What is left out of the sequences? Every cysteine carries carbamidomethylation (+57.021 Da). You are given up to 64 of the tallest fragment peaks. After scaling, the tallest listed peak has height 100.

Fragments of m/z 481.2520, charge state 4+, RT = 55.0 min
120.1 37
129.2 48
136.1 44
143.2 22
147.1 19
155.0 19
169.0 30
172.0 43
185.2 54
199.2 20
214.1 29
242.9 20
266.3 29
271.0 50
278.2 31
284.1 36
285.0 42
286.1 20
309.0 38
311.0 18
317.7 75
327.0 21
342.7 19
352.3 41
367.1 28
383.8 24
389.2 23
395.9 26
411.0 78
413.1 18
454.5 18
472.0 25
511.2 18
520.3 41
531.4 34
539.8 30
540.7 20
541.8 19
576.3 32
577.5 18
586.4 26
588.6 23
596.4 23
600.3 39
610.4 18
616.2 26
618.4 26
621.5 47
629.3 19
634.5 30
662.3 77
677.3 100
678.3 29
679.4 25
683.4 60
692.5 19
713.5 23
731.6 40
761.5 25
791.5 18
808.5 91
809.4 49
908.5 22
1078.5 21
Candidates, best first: {"FKTPSGIIGNVMTYEHK": "99%"}
Formula: C87H136N22O25S | Theoretical neutral mass: 1920.9768 Da | Mass error: +1.1 ppm | Share of listed intensity explained: 36% | Backbone bonds with an ion: 11 of 16 | Residues whose order the peaks leave open: F1-G6
Interpreted peaks: 120.1 imm. F, 129.2 y1-18, 136.1 imm. Y, 147.1 y1, 266.3 y2-18, 284.1 y2, 413.1 y3, 454.5 y7^2, 511.2 y8^2, 539.8 y9^2, 576.3 y4, 596.4 y10^2, 600.3 b6-18, 618.4 b6, 677.3 y5, 678.3 y5 M+1, 713.5 b7-18, 731.6 b7, 808.5 y6, 809.4 y6 M+1, 1078.5 y9

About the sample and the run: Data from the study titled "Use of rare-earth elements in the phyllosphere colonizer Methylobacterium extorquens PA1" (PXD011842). Taxonomy: Methylorubrum extorquens PA1. Experimental condition: strain: PA1; material: bacterial cells; setting: in planta (Arabidopsis thaliana phyllosphere). Cleavage enzyme: trypsin. Mass spectrometer: Orbitrap Fusion. Fragmentation method: HCD. Fragment m/z values are accurate only to about 0.5.